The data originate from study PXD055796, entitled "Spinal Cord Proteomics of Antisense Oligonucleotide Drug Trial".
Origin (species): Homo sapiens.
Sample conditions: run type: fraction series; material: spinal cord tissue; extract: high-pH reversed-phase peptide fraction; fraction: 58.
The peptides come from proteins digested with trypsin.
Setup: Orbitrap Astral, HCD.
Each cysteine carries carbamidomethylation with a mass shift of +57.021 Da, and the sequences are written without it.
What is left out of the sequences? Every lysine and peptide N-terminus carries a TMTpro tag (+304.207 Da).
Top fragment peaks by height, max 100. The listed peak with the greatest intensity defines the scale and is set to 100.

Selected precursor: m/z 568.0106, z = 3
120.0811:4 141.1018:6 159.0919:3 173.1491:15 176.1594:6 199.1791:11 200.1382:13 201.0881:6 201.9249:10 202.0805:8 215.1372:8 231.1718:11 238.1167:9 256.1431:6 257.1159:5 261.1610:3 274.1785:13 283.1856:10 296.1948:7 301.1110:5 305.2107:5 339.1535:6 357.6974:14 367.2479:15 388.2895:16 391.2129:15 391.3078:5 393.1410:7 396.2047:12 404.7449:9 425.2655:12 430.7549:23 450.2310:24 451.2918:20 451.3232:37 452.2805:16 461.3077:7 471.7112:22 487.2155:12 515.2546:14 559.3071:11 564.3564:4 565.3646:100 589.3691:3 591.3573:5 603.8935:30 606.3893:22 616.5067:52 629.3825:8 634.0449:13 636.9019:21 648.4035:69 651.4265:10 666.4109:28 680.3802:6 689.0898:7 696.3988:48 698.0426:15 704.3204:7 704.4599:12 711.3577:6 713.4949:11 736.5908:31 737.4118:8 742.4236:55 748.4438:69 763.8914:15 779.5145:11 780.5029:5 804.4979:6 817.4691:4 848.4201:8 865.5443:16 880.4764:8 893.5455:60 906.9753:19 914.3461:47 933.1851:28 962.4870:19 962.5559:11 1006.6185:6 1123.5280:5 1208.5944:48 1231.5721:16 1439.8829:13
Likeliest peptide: FLTINIMNK
ID confidence: 99%
Chemical formula: C66[13C]14H134N14[15N]4O19S; Calculated monoisotopic mass: 1701.0144 Da; Mass error: -2.6 ppm; Cleavages seen: 7 of 8; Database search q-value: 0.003; Taxon: Homo sapiens; Neutral mass: 1701.010 Da; Stretches of unproven order: I4-N5
Fragment ions:
* 120.0811 = immonium F
* 283.1856 = y2++
* 305.2107 = cleaved tag
* 451.3232 = y1
* 452.2805 = b1
* 565.3646 = b2
* 648.4035 = b3-H2O
* 666.4109 = b3
* 696.3988 = y3
* 865.5443 = a5
* 893.5455 = b5
* 1006.6185 = b6